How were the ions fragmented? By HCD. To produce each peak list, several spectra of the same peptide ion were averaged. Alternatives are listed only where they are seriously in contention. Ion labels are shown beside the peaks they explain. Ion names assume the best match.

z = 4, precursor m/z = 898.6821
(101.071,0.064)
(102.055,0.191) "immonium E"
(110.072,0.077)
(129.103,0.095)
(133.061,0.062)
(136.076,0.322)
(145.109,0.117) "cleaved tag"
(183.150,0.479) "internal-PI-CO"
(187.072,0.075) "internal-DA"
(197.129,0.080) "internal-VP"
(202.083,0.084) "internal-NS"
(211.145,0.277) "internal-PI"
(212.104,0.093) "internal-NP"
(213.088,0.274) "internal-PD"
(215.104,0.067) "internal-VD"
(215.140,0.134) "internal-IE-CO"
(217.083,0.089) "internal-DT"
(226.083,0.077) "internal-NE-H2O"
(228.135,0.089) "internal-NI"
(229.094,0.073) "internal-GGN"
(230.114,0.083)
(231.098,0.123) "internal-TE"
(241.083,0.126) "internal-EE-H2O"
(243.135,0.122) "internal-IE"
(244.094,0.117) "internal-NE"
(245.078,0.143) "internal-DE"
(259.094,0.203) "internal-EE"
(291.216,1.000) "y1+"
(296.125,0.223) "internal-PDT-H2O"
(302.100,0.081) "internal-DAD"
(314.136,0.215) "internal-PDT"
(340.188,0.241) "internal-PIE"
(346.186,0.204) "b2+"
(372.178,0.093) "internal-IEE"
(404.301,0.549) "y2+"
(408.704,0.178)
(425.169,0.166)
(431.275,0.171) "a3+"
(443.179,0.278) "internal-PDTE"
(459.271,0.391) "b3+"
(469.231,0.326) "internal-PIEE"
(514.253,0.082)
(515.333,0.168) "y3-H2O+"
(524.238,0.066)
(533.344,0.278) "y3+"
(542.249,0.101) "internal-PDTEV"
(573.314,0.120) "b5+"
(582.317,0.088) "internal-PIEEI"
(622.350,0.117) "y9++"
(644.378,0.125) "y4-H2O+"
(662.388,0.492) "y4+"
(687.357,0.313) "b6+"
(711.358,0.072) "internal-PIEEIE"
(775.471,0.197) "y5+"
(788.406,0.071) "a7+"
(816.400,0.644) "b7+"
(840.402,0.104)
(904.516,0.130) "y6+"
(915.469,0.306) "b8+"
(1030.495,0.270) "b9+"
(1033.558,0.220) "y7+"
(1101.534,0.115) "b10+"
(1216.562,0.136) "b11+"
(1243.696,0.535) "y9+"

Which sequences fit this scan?
[iTRAQ4plex]-SNIGGNEVDADENSFNPDTEVPIEEIEEIK[iTRAQ4plex] (prob. 0.99)

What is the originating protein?
Subtilisin-like protease 1 (SUB1, Q8I0V0), residues 60 to 89.